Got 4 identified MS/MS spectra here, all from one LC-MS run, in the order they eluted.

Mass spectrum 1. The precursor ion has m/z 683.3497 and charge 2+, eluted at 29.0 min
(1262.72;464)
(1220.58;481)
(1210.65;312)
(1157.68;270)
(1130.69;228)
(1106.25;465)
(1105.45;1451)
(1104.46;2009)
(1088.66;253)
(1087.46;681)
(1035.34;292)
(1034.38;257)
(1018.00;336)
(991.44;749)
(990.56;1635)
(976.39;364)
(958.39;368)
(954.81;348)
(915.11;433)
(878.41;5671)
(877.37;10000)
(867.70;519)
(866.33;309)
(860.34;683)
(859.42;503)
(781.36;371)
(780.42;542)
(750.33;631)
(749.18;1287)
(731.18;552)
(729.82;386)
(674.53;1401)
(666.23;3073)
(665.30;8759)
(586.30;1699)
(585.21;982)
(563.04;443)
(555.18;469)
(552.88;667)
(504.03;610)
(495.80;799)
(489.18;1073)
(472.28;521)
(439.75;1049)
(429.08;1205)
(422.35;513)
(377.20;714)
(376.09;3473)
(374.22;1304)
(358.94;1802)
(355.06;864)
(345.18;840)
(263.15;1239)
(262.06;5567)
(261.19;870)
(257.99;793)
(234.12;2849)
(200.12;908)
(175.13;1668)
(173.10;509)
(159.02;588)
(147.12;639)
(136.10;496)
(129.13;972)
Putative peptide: NFNLPYQDARK (firm)
PTMs: none; Residues the ladder does not order: N1-F2, Q7-D8, A9-R10
Peak annotations:
- y1-H2O+, 129.13
- imm Y, 136.10
- y1+, 147.12
- a2+, 234.12
- b2+, 262.06
- b3-NH3+, 358.94
- y3+, 374.22
- b3+, 376.09
- b3+ 13C, 377.20
- y4+ or b4+, 489.18
- y8++, 495.80
- y9++, 552.88
- b5+, 586.30
- precursor-H2O++, 674.53
- b6+, 749.18
- b6+ 13C, 750.33
- y6+, 780.42
- y7+, 877.37
- y7+ 13C, 878.41
- y8+, 990.56
- y8+ 13C, 991.44
- y9-NH3+, 1087.46
- y9-NH3+ 13C, 1088.66
- y9+, 1104.46
- y9+ 13C, 1105.45

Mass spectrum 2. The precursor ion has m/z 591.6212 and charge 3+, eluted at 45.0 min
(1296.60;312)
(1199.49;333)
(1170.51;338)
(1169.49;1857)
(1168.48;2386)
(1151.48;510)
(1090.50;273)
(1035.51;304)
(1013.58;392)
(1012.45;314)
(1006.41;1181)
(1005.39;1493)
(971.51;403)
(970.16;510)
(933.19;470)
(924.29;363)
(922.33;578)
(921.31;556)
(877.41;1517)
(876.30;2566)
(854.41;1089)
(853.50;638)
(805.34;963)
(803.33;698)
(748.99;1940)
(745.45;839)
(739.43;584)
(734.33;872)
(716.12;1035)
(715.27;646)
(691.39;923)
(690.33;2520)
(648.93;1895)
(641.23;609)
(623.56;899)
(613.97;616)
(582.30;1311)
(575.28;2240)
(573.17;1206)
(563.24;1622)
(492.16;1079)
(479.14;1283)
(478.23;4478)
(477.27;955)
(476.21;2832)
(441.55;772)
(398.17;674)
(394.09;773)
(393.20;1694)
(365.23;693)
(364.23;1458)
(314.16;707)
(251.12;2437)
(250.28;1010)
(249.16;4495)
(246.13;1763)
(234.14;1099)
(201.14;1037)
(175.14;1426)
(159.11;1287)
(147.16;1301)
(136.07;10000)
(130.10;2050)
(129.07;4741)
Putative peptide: YLAEKYEWDVTEAR (firm)
PTMs: none; Residues the ladder does not order: A3-E4, T11-E12
Peak annotations:
- imm Y, 136.07
- imm W, 159.11
- y1+, 175.14
- y2+, 246.13
- a2+, 249.16
- y4+, 476.21
- y5+, 575.28
- y10++, 648.93
- y6+, 690.33
- y6+ 13C, 691.39
- y12++, 748.99
- y13++, 805.34
- y7+, 876.30
- y7+ 13C, 877.41
- y8+, 1005.39
- y8+ 13C, 1006.41
- y9-NH3+, 1151.48
- y9+, 1168.48
- y9+ 13C, 1169.49
- y10+, 1296.60

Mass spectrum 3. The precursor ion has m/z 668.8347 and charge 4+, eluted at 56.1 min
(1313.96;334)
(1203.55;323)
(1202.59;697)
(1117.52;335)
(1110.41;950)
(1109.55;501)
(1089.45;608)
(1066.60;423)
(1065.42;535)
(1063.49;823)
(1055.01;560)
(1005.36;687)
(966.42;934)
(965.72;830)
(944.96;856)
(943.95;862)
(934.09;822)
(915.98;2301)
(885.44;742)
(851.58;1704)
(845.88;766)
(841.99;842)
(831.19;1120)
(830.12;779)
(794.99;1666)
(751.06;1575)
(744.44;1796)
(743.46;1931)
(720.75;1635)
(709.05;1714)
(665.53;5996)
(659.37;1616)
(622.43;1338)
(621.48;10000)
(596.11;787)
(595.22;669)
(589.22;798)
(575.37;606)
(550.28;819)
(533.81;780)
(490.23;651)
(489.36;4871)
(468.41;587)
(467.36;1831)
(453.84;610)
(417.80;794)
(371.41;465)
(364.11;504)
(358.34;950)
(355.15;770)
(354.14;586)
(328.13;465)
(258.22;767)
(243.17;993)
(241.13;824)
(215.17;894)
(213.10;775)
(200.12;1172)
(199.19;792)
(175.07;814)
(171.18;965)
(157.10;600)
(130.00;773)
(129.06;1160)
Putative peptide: KMQQNIVELEEQLEEEEAARQK (good)
PTMs: none; Residues the ladder does not order: K1-I6, E16-K22
Peak annotations:
- y1-H2O+, 129.06
- b2-NH3+, 243.17
- y2-NH3+, 258.22
- y11++, 665.53
- b6+, 743.46
- y13++, 794.99
- y7+, 831.19
- y14++, 851.58
- y15++, 915.98
- y16++, 965.72
- y9+, 1089.45
- y10+, 1202.59
- y10+ 13C, 1203.55

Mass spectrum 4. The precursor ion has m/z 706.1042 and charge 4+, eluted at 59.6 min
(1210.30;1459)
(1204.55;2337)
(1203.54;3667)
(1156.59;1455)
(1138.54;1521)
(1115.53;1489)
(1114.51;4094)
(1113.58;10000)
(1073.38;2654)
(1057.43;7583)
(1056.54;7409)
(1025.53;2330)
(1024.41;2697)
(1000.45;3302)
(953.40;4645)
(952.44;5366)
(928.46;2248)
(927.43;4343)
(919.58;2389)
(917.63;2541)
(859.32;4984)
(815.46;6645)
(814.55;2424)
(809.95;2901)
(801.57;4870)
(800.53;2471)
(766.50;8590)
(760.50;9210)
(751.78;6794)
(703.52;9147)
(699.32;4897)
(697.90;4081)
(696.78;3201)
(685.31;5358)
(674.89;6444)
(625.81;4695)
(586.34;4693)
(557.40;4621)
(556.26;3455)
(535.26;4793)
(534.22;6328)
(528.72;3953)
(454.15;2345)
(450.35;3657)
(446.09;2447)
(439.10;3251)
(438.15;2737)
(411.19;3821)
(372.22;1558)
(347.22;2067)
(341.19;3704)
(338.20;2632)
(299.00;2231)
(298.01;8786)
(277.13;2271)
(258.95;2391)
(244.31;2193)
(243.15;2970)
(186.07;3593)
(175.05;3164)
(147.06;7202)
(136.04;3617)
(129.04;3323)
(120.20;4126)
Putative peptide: TNRLAELEEFVNGPNNAHIQQVGDR (firm)
PTMs: none; Residues the ladder does not order: T1-R3, L7-E8, P14-A17, I19-Q21, G23-D24
Peak annotations:
- imm F, 120.20
- y1+, 175.05
- b4++, 243.15
- y3+, 347.22
- b3+, 372.22
- y4+, 446.09
- y12+++, 450.35
- b9++, 528.72
- b5+, 556.26
- y12++, 674.89
- b6+, 685.31
- y13++, 703.52
- y14++, 760.50
- y15++, 809.95
- y7+, 815.46
- b8+, 927.43
- b8+ 13C, 928.46
- y8+, 952.44
- b9+, 1056.54
- b10+, 1203.54
- b10+ 13C, 1204.55

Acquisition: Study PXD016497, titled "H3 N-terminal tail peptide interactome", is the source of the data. The sample derives from Xenopus laevis. The sample: material: egg extract; extract: biotinylated H3.3 N-terminal tail peptide pull-down, streptavidin beads. The proteins had been digested by trypsin. Measured on Orbitrap Fusion (HCD). Expect fragment mass errors of up to 0.5 m/z.